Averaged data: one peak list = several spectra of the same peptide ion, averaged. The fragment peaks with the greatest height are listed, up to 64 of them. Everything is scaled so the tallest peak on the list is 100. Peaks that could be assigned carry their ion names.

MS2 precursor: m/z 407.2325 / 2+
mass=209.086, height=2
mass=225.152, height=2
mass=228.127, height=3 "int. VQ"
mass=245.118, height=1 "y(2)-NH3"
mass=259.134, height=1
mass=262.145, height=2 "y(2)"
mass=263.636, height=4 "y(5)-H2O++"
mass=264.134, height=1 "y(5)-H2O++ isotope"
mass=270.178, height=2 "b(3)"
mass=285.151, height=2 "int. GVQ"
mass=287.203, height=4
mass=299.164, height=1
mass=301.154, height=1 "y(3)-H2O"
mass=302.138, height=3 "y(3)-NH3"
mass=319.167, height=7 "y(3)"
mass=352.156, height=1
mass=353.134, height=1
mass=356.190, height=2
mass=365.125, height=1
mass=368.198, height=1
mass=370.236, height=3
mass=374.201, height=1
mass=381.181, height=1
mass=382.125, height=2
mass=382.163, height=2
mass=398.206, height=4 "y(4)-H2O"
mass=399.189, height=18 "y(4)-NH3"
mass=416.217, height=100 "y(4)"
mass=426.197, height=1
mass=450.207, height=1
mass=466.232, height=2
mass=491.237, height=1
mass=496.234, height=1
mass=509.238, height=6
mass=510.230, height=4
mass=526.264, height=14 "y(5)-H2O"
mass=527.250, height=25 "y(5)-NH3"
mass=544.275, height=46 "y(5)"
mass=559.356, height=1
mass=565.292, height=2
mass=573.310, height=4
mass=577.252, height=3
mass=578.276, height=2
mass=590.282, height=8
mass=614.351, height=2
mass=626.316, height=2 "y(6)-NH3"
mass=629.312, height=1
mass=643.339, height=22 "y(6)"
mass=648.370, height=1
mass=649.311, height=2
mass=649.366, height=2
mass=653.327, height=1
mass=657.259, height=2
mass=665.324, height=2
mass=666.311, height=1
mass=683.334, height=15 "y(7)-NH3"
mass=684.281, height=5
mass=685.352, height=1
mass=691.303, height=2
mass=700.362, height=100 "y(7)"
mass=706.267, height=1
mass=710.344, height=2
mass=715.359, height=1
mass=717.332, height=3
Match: LGVQPGSR
Posterior probability: 99%
Elemental formula: C34H60N12O11
Intensity explained: 80%
Residues the ladder does not order: S7-R8

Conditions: Taxon: Zea mays. The fragmentation method was CID.